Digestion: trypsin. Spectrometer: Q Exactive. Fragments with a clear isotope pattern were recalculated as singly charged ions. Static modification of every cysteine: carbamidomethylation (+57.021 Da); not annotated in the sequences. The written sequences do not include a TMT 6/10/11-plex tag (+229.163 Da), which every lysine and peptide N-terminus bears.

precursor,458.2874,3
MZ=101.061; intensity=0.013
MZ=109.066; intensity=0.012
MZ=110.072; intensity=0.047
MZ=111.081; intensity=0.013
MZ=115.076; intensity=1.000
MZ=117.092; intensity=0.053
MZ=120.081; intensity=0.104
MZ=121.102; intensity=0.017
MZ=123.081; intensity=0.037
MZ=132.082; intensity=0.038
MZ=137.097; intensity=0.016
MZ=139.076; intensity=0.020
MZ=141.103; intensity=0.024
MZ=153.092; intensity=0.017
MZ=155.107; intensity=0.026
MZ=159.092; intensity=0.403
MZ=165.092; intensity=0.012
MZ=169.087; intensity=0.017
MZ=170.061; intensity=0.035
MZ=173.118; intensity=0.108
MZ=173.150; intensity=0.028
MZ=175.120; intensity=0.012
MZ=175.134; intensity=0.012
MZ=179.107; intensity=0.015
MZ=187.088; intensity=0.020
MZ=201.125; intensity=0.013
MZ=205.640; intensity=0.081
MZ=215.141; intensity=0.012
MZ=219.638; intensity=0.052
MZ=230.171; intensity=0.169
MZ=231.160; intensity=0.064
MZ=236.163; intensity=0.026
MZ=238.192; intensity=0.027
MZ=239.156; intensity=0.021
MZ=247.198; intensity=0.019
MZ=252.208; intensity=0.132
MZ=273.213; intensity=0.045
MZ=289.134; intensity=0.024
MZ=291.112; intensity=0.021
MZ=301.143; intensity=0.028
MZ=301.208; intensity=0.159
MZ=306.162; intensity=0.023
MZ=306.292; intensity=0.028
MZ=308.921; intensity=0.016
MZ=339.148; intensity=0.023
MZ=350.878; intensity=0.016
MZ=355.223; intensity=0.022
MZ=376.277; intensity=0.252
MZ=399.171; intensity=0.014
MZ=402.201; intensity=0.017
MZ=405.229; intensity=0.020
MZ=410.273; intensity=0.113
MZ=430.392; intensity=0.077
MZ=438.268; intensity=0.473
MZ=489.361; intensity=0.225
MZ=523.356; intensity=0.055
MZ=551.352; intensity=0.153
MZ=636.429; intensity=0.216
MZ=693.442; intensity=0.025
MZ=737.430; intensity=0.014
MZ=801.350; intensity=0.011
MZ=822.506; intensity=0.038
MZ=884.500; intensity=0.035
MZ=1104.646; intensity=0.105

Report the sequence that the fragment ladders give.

The precursor has m/z 458.2874 and charge 3+, which gives a neutral mass of 1371.840 Da.

The y series is read from the C-terminus and starts from water plus a proton (19.018):
y1 376.277: +357.259 = K(+229.16)
y2 489.361: +113.084 = L/I
y3 636.429: +147.068 = F
y4 822.506: +186.077 = W
What remains between the final y ion and the whole peptide (MH+)? 550.34 = an unread stretch

The b series goes from the N-terminus, and its starting value is a proton (1.007):
b1 301.208: +300.201 = A with the terminal +229.16
b2 438.268: +137.060 = H
b3 551.352: +113.084 = L/I
b4 737.430: +186.078 = W
b5 884.500: +147.070 = F
What remains between the final b ion and the whole peptide (MH+, less water)? 470.34 = a gap that could be K(+229.16) + L/I

Record: peptide AHIWFLK, matched; mass 1371.843 Da, calculated. Note that the steps do not separate L from I.

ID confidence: 99%
Marked peaks:
b2	438.268
imm. W	159.092
y1	376.277
y2	489.361
y3	636.429
cleaved tag	230.171
b1	301.208
b3	551.352
a2	410.273
imm. F	120.081
a3	523.356
b2++	219.638
imm. H	110.072
a1	273.213
y4	822.506
b5	884.500
b4	737.430